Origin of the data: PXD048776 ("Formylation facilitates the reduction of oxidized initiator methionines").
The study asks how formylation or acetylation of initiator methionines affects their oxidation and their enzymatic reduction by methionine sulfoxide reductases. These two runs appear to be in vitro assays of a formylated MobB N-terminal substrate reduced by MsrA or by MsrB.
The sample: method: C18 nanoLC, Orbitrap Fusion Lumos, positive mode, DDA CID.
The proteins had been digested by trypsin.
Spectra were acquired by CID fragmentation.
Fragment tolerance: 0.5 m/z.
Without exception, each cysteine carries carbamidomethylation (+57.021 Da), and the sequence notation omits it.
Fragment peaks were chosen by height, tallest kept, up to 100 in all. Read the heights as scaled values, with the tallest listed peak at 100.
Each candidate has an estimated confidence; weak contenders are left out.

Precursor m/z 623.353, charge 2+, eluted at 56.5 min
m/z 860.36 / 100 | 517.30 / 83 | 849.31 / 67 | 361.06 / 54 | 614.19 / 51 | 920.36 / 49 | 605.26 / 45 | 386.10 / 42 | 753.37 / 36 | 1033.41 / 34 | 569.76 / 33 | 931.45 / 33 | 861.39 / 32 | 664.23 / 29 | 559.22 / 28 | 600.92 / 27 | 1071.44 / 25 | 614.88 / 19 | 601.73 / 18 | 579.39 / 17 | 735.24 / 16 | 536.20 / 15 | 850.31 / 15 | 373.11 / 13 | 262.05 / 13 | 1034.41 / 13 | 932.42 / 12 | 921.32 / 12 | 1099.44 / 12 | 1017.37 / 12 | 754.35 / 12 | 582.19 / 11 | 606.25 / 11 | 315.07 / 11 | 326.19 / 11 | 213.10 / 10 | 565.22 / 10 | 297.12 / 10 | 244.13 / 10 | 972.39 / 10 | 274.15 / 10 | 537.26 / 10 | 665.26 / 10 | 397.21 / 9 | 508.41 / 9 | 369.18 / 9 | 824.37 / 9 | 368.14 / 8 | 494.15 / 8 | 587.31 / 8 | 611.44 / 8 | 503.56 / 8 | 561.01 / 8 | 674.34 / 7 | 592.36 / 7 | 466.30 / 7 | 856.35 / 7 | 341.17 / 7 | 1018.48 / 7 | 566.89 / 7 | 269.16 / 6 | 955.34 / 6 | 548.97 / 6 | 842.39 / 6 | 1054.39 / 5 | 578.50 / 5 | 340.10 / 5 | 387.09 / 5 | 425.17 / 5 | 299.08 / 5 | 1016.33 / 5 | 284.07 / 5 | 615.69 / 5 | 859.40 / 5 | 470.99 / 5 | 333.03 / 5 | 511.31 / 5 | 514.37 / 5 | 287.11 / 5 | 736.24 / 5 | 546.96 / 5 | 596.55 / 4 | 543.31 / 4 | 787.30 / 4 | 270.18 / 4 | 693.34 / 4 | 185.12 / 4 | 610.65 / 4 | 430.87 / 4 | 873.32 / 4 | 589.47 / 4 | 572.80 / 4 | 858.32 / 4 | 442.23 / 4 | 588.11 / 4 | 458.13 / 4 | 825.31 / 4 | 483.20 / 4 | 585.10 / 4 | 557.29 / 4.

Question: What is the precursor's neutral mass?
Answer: Subtract 1.00728 from the m/z and multiply the result by 2: 1244.691 Da.

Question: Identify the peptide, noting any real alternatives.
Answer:
- LVLANAQM(diox)VVR | 0.90

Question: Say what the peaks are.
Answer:
185.12 → a2
213.10 → b2
274.15 → y2
326.19 → b3
368.14 → y6++
369.18 → a4
373.11 → y3
397.21 → b4
425.17 → y7++
483.20 → a5
494.15 → b5-NH3
511.31 → b5
517.30 → y9++
536.20 → y4
565.22 → b6-NH3
582.19 → b6
614.19 → parent-H2O++
664.23 → y5
665.26 → y5 isotope
693.34 → b7-NH3
735.24 → y6
736.24 → y6 isotope
849.31 → y7
850.31 → y7 isotope
856.35 → b8-NH3
873.32 → b8
920.36 → y8
921.32 → y8 isotope
955.34 → b9-NH3
972.39 → b9
1033.41 → y9
1034.41 → y9 isotope
1054.39 → b10-NH3
1071.44 → b10

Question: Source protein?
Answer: Aerobic glycerol-3-phosphate dehydrogenase (glpD, P13035), residues 151 to 161.

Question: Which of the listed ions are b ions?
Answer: b2, b3, b4, b5, b6, b8, b9 and b10.

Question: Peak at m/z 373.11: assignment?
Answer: At m/z 373.11 the ion is y3, which denotes the last 3 residues (VVR), charge 1+.

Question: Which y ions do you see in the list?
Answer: y2, y3, y4, y5, y6, y7, y8 and y9.